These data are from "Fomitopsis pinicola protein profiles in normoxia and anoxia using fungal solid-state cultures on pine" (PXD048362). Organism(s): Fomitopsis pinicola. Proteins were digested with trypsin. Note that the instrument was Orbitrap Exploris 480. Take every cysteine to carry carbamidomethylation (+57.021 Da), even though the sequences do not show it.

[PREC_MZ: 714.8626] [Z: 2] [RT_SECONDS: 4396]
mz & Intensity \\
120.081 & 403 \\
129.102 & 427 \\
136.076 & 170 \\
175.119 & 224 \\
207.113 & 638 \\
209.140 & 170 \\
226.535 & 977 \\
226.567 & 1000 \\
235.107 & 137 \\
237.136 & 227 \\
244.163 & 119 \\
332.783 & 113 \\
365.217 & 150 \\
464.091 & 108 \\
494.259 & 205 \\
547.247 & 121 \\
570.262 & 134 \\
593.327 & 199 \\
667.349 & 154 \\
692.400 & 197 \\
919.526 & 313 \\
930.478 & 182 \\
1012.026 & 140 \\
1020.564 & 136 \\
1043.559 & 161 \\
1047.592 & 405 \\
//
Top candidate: SFM[+15.9949]GANIVVEFAK
Conf.: near certain
Other contenders: -
Mods: oxidation on M3 | Formula: C65H101N15O19S | Monoisotopic mass: 1427.7119 Da | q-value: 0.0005 | From protein: RRM domain-containing protein (FOMPIDRAFT_1031130, S8E2L3) | Observed mass: 1427.711 Da
Ion assignments: [(365.22, "y3"), (494.26, "y4"), (593.33, "y5"), (692.40, "y6"), (919.53, "y8"), (1047.59, "y10"), (235.11, "b2"), (129.10, "y1-H2O"), (207.11, "a2"), (120.08, "imm. F")]